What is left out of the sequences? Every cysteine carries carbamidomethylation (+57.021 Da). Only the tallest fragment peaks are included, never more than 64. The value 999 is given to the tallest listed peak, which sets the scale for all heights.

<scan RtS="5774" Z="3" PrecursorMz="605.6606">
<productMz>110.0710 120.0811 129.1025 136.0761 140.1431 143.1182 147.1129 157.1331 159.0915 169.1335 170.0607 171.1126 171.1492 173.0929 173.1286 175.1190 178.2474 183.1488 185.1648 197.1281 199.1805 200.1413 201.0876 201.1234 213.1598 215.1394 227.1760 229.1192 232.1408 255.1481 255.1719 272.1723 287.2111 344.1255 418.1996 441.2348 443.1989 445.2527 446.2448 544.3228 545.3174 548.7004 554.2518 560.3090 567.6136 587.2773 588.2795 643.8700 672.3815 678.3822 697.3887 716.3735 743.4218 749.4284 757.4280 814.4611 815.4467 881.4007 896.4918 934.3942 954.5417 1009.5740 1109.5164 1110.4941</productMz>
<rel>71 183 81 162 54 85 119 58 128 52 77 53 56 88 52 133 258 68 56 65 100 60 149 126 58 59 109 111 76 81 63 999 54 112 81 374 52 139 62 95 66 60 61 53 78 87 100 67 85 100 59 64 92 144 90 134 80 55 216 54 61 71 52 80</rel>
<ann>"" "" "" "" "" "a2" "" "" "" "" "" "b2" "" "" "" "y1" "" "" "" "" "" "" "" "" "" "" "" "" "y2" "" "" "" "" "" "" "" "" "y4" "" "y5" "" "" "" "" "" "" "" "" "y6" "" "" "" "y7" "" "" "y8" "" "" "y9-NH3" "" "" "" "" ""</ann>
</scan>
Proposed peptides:
* LGSVSIPMDVAAQVVNGR isolated at M+2, 90%
Modifications: none | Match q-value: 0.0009 | Protein: Copper amine oxidase-like protein (Moth_2343, Q2RG10) | Protein positions: 704-721 | Protein's organism: Moorella thermoacetica | Order taken from the database: L1-G2, S3-V10, V15-N16

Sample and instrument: The sample analysed here came from Moorella thermoacetica ATCC 39073. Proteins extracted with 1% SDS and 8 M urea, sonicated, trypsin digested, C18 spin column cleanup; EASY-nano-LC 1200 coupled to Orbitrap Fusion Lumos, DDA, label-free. Experimental condition: strain: ATCC 39073. Proteins were subjected to digestion with trypsin. MS instrument: Orbitrap Fusion Lumos | fragmentation: HCD.